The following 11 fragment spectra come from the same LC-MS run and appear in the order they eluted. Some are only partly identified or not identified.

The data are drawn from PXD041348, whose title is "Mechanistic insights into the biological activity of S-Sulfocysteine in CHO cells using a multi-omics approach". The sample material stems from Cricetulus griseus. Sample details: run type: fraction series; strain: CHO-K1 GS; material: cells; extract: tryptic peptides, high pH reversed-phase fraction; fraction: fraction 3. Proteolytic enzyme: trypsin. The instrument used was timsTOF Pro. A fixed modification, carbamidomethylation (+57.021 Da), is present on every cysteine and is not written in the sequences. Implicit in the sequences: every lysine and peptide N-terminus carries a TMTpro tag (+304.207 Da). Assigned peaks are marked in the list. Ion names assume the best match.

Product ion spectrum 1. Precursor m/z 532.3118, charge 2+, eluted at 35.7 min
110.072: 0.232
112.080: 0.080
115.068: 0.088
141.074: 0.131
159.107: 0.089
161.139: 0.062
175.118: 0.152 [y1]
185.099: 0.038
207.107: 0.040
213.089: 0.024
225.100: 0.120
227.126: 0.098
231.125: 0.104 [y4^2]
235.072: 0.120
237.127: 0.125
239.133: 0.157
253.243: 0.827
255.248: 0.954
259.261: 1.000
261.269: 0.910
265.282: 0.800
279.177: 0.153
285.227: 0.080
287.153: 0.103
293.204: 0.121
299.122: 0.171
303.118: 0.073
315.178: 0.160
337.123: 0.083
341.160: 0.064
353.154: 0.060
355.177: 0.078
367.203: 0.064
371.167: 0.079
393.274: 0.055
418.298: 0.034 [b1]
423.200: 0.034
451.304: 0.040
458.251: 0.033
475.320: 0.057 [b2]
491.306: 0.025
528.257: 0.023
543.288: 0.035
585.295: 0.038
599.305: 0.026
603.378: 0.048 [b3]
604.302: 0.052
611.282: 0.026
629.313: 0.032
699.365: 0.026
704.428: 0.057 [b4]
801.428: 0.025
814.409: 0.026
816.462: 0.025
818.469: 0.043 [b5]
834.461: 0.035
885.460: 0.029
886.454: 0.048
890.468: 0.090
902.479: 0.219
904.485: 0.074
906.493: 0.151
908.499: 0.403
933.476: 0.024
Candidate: IGQTNAR
Assignment confidence: 90%
Formula: C38[13C]7H79N13[15N]2O14
Precursor mass error: -1.5 ppm
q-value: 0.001

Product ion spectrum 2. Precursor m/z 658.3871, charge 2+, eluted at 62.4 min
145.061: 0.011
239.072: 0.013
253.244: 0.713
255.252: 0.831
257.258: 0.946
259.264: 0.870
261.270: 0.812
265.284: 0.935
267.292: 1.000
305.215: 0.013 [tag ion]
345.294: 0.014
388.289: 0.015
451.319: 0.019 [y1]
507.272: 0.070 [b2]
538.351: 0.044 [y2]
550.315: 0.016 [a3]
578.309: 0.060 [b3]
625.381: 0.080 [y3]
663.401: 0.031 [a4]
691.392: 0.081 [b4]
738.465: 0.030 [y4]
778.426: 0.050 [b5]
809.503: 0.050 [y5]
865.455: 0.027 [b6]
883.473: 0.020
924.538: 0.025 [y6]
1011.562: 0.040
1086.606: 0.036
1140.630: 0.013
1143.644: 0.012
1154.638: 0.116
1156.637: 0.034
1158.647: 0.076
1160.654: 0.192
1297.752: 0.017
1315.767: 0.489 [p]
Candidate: SDALSSK
Assignment confidence: 90%
Formula: C44[13C]14H100N10[15N]4O19
Precursor mass error: -3.3 ppm
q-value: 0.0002

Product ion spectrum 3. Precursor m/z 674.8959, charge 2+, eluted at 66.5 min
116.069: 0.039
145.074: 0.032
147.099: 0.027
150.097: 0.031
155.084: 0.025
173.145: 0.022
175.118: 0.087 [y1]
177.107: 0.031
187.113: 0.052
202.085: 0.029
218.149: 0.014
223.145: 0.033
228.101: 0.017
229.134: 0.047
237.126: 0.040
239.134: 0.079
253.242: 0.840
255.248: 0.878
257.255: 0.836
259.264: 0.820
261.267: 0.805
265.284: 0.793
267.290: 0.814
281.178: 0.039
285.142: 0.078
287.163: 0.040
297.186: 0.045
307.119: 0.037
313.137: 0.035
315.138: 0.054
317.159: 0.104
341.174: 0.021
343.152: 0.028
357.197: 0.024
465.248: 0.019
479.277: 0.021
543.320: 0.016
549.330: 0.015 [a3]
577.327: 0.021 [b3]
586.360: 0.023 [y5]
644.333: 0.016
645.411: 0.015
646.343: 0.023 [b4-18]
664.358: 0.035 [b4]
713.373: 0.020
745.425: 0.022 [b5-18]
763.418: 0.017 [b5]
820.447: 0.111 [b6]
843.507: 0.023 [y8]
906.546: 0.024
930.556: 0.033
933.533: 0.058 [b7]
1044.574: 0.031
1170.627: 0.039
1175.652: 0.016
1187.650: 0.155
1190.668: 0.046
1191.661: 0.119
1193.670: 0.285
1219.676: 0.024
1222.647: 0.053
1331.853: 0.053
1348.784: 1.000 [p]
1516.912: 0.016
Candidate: NSASVGIIQR
Assignment confidence: 90%
Formula: C51[13C]7H102N16[15N]2O18
Precursor mass error: -1.7 ppm
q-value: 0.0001

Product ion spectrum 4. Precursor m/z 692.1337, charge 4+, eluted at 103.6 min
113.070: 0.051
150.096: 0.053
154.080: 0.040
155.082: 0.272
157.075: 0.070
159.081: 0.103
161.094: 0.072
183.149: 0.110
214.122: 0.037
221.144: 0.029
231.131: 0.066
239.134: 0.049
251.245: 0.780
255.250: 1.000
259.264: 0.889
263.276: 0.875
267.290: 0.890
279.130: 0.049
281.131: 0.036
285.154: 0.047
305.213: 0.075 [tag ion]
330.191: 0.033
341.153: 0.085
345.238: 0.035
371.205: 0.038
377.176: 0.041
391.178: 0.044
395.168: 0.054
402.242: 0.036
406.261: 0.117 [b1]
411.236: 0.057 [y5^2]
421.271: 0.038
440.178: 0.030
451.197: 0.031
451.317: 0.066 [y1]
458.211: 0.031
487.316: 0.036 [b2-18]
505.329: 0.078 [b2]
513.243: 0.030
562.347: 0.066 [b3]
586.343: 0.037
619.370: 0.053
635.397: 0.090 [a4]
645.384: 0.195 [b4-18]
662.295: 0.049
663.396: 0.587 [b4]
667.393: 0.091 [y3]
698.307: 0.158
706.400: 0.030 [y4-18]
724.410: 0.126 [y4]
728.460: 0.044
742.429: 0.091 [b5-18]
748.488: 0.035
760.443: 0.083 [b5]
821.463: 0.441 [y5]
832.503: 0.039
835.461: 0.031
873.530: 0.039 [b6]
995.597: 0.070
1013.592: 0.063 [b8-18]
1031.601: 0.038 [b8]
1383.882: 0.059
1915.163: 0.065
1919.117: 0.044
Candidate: TVGTPIASVPGSTNTGTVPGSEK
Assignment confidence: 99%
Formula: C107[13C]14H203N27[15N]4O41
Precursor mass error: -1.7 ppm
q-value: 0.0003

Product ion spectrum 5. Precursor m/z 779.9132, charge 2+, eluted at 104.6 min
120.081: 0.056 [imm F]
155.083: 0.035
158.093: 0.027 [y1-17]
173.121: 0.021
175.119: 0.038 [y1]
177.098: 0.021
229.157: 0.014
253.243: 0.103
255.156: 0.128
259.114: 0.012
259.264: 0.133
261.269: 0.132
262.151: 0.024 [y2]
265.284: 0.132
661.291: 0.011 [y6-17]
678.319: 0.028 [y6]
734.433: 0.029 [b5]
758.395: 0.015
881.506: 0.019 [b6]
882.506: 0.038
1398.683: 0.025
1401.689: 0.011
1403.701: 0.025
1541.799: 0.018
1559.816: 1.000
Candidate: GTVTAFPGFDSR
Assignment confidence: 90%
Formula: C64[13C]7H108N16[15N]2O21
Precursor mass error: +0.4 ppm
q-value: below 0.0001

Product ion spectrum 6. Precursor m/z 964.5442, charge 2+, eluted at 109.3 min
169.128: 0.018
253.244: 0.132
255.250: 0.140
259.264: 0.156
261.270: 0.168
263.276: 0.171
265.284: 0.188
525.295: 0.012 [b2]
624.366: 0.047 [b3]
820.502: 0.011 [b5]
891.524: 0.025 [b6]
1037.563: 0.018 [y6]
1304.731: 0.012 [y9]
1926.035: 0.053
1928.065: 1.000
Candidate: GYVPVAPICTDK
Assignment confidence: 90%
Formula: C75[13C]14H144N16[15N]4O24S
Precursor mass error: +0.2 ppm
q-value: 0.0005

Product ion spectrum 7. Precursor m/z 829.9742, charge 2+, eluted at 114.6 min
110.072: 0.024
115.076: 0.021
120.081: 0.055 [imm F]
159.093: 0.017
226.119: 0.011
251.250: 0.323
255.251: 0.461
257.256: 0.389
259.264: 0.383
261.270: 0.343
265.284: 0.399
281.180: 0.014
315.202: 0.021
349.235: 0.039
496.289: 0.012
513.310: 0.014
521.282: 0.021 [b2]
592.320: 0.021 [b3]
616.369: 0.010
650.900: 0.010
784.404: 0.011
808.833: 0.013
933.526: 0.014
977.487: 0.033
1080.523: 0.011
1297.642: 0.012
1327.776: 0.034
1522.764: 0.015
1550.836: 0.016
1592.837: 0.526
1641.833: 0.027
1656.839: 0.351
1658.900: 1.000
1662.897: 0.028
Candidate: TDAPLMQFK
Assignment confidence: 85%
Formula: C63[13C]14H125N13[15N]4O20S
Precursor mass error: -1.2 ppm
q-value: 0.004

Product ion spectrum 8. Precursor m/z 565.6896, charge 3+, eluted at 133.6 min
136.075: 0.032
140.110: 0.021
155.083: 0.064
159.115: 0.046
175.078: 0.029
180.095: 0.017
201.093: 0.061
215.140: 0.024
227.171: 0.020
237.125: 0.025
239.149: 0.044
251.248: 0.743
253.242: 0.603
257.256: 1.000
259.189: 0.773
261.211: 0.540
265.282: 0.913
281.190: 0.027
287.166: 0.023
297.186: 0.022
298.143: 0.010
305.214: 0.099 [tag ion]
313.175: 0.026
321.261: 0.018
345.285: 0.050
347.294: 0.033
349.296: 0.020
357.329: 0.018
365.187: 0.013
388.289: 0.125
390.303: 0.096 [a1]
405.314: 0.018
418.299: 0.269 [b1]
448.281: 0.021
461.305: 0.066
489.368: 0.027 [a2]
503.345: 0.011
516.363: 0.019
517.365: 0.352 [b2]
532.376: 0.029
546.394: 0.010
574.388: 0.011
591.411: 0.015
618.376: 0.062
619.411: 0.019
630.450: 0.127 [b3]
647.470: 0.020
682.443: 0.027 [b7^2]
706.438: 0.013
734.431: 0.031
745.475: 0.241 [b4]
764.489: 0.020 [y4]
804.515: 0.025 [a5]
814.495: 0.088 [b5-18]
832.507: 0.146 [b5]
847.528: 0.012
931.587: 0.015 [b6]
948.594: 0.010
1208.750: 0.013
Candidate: IVLDSVKLEA
Assignment confidence: 99%
Formula: C65[13C]14H137N13[15N]4O22
Precursor mass error: -0.3 ppm
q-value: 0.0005

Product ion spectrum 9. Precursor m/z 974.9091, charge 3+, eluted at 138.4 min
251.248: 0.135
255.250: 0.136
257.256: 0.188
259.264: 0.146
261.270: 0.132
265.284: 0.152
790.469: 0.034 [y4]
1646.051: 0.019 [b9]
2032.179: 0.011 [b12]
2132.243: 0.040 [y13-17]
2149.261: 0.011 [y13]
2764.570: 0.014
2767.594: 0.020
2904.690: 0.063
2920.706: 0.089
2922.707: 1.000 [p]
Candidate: DQLIVNLLKEEQTPQNK
Assignment confidence: 90%
Formula: C111[13C]21H223N27[15N]6O39
Precursor mass error: +1.6 ppm
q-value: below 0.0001

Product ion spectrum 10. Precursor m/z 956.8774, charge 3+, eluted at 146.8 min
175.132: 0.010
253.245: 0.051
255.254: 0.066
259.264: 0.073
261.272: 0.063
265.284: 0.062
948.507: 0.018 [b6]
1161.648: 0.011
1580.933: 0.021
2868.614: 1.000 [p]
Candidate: MGLVDQLVEPLGPGVKPPEER
Assignment confidence: 60%

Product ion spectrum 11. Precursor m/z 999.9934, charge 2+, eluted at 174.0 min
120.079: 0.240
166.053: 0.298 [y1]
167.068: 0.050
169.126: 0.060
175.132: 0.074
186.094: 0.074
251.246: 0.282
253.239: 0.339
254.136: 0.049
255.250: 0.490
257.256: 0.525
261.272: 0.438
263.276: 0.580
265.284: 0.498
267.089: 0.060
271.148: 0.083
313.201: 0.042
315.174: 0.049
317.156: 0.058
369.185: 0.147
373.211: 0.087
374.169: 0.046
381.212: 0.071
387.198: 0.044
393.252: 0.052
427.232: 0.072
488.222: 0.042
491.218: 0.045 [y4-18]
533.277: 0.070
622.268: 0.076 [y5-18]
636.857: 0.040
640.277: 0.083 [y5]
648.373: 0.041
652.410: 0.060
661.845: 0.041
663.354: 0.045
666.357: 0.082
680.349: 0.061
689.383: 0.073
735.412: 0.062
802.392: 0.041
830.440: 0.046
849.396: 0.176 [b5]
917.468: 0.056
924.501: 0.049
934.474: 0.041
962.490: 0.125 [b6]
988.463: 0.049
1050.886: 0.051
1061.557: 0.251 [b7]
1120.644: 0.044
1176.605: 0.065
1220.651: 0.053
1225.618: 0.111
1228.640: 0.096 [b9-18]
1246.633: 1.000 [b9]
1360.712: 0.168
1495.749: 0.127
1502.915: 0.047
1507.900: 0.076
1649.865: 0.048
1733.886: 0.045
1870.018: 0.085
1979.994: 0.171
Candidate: NNSNDIVNAIMELTM(+15.99)
Assignment confidence: 90%
Formula: C76[13C]7H140N20[15N]2O30S2
Precursor mass error: -0.0 ppm
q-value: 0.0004